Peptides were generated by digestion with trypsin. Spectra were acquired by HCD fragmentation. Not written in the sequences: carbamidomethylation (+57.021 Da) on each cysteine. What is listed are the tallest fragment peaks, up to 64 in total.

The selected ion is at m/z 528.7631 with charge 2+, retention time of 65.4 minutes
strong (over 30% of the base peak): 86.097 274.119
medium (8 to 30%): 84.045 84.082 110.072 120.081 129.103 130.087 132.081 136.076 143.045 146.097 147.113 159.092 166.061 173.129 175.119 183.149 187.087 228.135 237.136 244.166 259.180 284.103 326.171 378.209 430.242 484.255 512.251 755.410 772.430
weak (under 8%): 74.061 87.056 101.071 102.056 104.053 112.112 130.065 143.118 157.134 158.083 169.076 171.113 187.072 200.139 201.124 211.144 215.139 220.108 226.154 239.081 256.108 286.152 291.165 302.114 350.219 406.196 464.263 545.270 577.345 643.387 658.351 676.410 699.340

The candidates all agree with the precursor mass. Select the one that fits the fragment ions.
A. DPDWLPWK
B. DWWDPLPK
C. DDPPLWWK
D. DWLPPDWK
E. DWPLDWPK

Result: E, DWPLDWPK. Matched b and y ions per candidate: 2 for A, 5 for B, 1 for C, 6 for D and 9 for E.

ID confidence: 0.99
Assigned peaks:
y(1) 147.113
y(2) 244.166
y(3) 430.242
y(4) 545.270
y(5) 658.351
y(6) 755.410
y(6)²⁺ 378.209
b(2) 302.114
b(4) 512.251
y(1)-H2O 129.103
y(1)-NH3 130.087
y(2)-H2O 226.154
b(2)-H2O 284.103
a(2) 274.119
a(4) 484.255
internal PL-CO 183.149
internal PL 211.144
internal PLD 326.171
imm K-NH3 84.082
imm L/I 86.097
imm W 159.092